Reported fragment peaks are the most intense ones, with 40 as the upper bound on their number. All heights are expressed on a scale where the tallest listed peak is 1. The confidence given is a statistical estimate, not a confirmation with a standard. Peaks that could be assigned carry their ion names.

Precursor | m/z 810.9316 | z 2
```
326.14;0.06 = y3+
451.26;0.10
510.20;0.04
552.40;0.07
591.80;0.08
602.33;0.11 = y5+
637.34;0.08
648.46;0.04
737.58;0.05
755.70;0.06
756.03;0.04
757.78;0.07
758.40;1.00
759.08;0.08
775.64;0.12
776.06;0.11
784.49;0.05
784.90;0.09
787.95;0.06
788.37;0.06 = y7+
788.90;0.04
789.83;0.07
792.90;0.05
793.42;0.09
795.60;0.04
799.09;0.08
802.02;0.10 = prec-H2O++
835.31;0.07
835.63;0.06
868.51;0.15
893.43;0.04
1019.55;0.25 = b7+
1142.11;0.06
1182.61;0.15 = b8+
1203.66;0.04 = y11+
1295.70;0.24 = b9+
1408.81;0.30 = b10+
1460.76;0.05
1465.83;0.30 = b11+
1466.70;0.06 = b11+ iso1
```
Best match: (+304.21)-LESAQADYLLGH (prob. 0.99)
Modified residues: a TMTpro tag on the N-terminus | Monoisotopic mass: 1619.8480 Da | Precursor error: +0.4 ppm | Bond coverage: 7 of 11 | Neutral mass: 1619.849 Da | Cleavage: one end was not made by the enzyme | Order not fixed by the main ion series: E2-Q5, A6-D7

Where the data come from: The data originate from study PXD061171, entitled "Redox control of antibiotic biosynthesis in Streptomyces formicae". The sample is from Streptomyces formicae. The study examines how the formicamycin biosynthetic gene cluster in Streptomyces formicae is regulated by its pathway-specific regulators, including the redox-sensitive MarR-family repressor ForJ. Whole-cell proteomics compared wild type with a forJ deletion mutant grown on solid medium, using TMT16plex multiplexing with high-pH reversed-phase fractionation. Experimental condition: material: whole-cell biomass; medium: SFM agar; time: 5 days growth. Digestion: trypsin. Mass spectrometer Orbitrap Eclipse, fragmentation CID. The fragment scans are low resolution (about ±0.5 m/z).